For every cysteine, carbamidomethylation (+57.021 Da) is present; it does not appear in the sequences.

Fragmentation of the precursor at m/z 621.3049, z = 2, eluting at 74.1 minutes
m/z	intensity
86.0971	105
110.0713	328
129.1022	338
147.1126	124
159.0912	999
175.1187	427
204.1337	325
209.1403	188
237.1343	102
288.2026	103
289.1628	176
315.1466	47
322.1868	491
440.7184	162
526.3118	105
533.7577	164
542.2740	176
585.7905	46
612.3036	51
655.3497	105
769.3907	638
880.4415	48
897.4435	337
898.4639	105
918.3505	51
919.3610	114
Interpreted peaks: 175.1187 -> y1 | 288.2026 -> y2 | 526.3118 -> y4 | 655.3497 -> y5 | 769.3907 -> y6 | 897.4435 -> y7 | 542.2740 -> y8²⁺ | 585.7905 -> y9²⁺ | 880.4415 -> y7-NH3 | 440.7184 -> y7-NH3²⁺ | 533.7577 -> y8-NH3²⁺ | 612.3036 -> parent-H2O²⁺ | 315.1466 -> int(WQ) | 86.0971 -> immonium L/I | 110.0713 -> immonium H | 159.0912 -> immonium W
Ranked matches:
#1 ASWQNETHLR | 0.99
Molecular formula: C53H80N18O17
Theoretical neutral mass: 1240.5949 Da
Mass error: +0.3 ppm
Source protein: Dual-specificity RNA pseudouridine synthase RluF (PP_1191, Q88NL6)

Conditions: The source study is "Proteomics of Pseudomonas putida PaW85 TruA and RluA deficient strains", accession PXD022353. The sample originates from Pseudomonas putida KT2440. Sample conditions: strain: PaW85 (KT2440 isogenic); material: whole cells; genotype: wild type; medium: M9 glucose + casamino acids; time: mid-log phase. Peptides were generated by digestion with trypsin. Tandem mass spectra were obtained on LTQ Orbitrap XL.